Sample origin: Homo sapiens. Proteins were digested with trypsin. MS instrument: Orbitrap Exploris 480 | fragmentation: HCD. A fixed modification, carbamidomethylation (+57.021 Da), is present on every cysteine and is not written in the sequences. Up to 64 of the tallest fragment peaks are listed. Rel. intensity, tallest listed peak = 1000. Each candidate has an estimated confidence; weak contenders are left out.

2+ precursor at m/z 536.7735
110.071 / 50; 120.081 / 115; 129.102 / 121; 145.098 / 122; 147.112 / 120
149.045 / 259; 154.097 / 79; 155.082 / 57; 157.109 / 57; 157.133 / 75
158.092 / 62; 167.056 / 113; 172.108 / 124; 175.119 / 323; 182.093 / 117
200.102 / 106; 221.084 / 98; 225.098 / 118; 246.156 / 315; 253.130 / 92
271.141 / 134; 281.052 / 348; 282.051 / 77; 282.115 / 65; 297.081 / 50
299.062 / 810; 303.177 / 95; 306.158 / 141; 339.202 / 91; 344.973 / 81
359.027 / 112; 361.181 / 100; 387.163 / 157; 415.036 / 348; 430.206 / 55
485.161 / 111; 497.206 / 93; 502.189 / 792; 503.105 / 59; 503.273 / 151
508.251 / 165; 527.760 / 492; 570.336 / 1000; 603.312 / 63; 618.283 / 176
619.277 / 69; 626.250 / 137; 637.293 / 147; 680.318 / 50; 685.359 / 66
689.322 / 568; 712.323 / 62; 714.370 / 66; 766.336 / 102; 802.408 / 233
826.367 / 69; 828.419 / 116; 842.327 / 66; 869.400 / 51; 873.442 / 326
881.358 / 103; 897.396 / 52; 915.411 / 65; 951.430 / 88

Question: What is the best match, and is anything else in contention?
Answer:
1. QAAIADAEQR (0.99)

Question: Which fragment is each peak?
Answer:
689.322 y6
527.760 parent-18(2+)
873.442 y8
175.119 y1
802.408 y7
618.283 y5
271.141 b3
172.108 a2
182.093 b2-18
200.102 b2
303.177 y2
253.130 b3-18
158.092 y1-17
157.109 y1-18